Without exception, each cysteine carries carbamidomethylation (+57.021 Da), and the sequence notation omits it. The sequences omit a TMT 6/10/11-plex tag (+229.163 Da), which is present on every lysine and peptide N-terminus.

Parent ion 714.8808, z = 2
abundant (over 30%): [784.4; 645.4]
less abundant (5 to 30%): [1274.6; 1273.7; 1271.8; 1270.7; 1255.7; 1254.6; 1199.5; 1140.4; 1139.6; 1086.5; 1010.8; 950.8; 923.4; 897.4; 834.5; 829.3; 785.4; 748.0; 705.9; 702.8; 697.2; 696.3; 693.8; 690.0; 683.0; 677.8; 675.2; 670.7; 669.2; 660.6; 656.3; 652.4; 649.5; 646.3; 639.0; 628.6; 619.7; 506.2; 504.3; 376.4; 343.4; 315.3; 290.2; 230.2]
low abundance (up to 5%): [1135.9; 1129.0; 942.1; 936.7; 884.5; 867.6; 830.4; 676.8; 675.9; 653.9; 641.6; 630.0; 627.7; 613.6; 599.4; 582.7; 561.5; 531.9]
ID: LYYDILEDR, probability 99%
Mods: only the fixed ones
Calculated mass: 1427.7499 Da
Precursor mass error: -2.0 ppm
Intensity explained: 54%
Bonds covered: 8 of 8
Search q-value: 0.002
Order taken from the database: none
Fragment ions:
290.2 → y2
645.4 → y5
923.4 → y7
1086.5 → y8
343.4 → b1
506.2 → b2
669.2 → b3
784.4 → b4
897.4 → b5
1010.8 → b6
1139.6 → b7
1254.6 → b8
315.3 → a1
705.9 → prec-H2O²⁺
646.3 → y5 isotope
785.4 → b4 isotope
1140.4 → b7 isotope
1255.7 → b8 isotope

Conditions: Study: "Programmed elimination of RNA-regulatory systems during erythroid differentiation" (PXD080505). Organisms in this study: Homo sapiens and Mus musculus. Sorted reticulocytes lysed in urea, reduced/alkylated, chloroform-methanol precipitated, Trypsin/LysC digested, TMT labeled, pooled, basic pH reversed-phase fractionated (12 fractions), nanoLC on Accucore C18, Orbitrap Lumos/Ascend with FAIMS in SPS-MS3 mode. The protein sample was treated with trypsin for digestion. The spectra were recorded with CID fragmentation. MS2 resolution: low (0.5 m/z tolerance).